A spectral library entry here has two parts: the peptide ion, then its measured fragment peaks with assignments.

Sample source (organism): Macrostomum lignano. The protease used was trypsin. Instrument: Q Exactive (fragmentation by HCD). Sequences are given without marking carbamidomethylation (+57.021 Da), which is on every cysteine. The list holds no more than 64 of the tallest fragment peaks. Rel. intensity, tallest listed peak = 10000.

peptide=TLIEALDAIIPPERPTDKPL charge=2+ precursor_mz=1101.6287
(120.081, 385)
(129.103, 331)
(136.076, 303)
(159.092, 309)
(187.144, 1119) (a2+)
(197.128, 305) (b2-H2O+)
(215.140, 2263) (b2+)
(227.175, 309) (LI internal)
(229.155, 1212) (y2+)
(243.134, 646) (IE internal)
(300.155, 377) (ALD internal)
(310.212, 288) (b3-H2O+)
(314.171, 895) (IEA internal)
(328.223, 854) (b3+)
(356.218, 276) (LIE internal)
(357.250, 405) (y3+)
(371.192, 312) (ALDA internal)
(397.209, 638)
(399.260, 334)
(411.187, 305)
(413.241, 275) (LDAI internal)
(415.218, 696)
(427.254, 498) (LIEA internal)
(429.198, 430) (EALD internal)
(439.256, 333) (b4-H2O+)
(457.266, 679) (b4+)
(480.257, 345) (PPER internal)
(484.278, 502)
(496.277, 375)
(500.236, 475)
(500.306, 475) (a5+)
(510.294, 1022) (b5-H2O+)
(514.288, 359)
(528.303, 1605) (b5+)
(542.283, 418)
(613.320, 559)
(623.378, 629) (b6-H2O+)
(625.319, 311)
(641.389, 696) (b6+)
(680.399, 270)
(696.360, 919)
(714.368, 1246)
(726.407, 416)
(738.405, 516) (b7-H2O+)
(756.416, 962) (b7+)
(793.384, 1798)
(809.443, 1318) (b8-H2O+)
(826.483, 443) (y7+)
(827.452, 2343) (b8+)
(906.468, 390)
(921.480, 1434)
(940.538, 767) (b9+)
(1034.562, 298) (y9-H2O+)
(1052.577, 437) (y9+)
(1090.586, 315)
(1131.612, 305) (y10-H2O+)
(1132.600, 435) (y10-NH3+)
(1149.628, 10000) (y10+)
(1205.624, 268)
(1262.713, 2673) (y11+)
(1375.797, 1016) (y12+)
(1446.828, 830) (y13+)
(1561.859, 790) (y14+)
(1674.938, 374) (y15+)
Confidence: 0.99